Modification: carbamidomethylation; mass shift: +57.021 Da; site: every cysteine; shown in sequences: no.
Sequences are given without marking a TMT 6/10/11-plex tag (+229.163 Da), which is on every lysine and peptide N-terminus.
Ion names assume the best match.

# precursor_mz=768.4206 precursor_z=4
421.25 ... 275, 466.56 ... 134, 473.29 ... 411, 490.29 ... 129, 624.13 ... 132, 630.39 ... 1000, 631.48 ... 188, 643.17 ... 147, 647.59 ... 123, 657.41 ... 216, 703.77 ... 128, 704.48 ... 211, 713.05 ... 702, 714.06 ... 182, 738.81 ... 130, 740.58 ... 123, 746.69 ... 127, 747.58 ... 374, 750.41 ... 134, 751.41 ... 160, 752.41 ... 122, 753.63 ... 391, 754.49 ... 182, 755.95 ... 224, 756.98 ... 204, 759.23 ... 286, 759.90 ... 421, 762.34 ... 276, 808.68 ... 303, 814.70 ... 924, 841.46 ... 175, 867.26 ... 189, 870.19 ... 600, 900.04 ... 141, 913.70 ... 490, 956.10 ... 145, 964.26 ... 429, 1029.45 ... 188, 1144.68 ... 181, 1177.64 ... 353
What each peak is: 473.29 y2 | 466.56 y4^2+ | 713.05 y8^2+ | 870.19 y11^2+ | 913.70 y12^2+ | 964.26 y13^2+ | 643.17 y13^3+ | 814.70 y19^3+ | 630.39 b4 | 841.46 b7 | 1144.68 b10 | 631.48 b4 isotope
Call: LTADPGGSSETSSQVLENHTKPK, 90%
Mods: only the fixed ones | Chemical formula: C123[13C]12H223N32[15N]3O45 | Calculated monoisotopic mass: 3069.6551 Da | Error: -0.6 ppm | Share of listed intensity explained: 48% | Bonds covered: 8 of 22 | Taxon: Homo sapiens | Residues whose order the peaks leave open: L1-D4, P5-G7, S8-E10, S13-V15, L16-H19, T20-K21, P22-K23

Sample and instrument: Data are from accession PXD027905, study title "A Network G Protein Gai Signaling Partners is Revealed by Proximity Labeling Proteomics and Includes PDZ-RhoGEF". The analysed material came from Homo sapiens. The protein sample was treated with trypsin for digestion. Spectra from Orbitrap Fusion, fragmentation method CID. Fragment m/z values are accurate only to about 0.5.